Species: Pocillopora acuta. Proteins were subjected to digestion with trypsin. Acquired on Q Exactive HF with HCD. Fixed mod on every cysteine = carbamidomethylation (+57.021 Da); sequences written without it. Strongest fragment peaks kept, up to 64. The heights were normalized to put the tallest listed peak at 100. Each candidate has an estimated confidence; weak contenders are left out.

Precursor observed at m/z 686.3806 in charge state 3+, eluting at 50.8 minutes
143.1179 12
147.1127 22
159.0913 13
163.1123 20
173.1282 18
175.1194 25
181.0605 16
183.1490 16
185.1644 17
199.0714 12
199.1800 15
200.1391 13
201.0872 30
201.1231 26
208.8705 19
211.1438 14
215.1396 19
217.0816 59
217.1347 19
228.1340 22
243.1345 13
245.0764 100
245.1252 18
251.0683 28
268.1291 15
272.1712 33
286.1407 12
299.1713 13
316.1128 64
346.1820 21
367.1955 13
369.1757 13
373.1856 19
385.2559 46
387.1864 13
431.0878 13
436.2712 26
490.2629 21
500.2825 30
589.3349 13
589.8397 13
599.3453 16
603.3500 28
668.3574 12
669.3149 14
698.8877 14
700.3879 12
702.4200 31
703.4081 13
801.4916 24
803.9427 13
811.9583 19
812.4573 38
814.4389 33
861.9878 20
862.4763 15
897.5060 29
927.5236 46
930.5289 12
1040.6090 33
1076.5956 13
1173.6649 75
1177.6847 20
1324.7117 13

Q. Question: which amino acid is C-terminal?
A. R, that is, arginine.

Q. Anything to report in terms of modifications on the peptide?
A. None.

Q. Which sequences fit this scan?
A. AEVSLPSTVPFQVVIESVR
Confidence: firm, 99%
Close rivals: n/a

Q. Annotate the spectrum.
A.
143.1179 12 unknown
147.1127 22 unknown
159.0913 13 unknown
163.1123 20 unknown
173.1282 18 unknown
175.1194 25 y1
181.0605 16 unknown
183.1490 16 unknown
185.1644 17 unknown
199.0714 12 unknown
199.1800 15 unknown
200.1391 13 unknown
201.0872 30 b2
201.1231 26 unknown
208.8705 19 unknown
211.1438 14 unknown
215.1396 19 unknown
217.0816 59 unknown
217.1347 19 unknown
228.1340 22 unknown
243.1345 13 unknown
245.0764 100 unknown
245.1252 18 unknown
251.0683 28 unknown
268.1291 15 unknown
272.1712 33 unknown
286.1407 12 unknown
299.1713 13 unknown
316.1128 64 unknown
346.1820 21 unknown
367.1955 13 unknown
369.1757 13 b4-H2O
373.1856 19 unknown
385.2559 46 unknown
387.1864 13 b4
431.0878 13 unknown
436.2712 26 unknown
490.2629 21 y4
500.2825 30 unknown
589.3349 13 unknown
589.8397 13 unknown
599.3453 16 unknown
603.3500 28 y5
668.3574 12 unknown
669.3149 14 unknown
698.8877 14 unknown
700.3879 12 unknown
702.4200 31 y6
703.4081 13 unknown
801.4916 24 y7
803.9427 13 unknown
811.9583 19 unknown
812.4573 38 unknown
814.4389 33 unknown
861.9878 20 unknown
862.4763 15 unknown
897.5060 29 unknown
927.5236 46 unknown
930.5289 12 unknown
1040.6090 33 unknown
1076.5956 13 y9
1173.6649 75 y10
1177.6847 20 unknown
1324.7117 13 unknown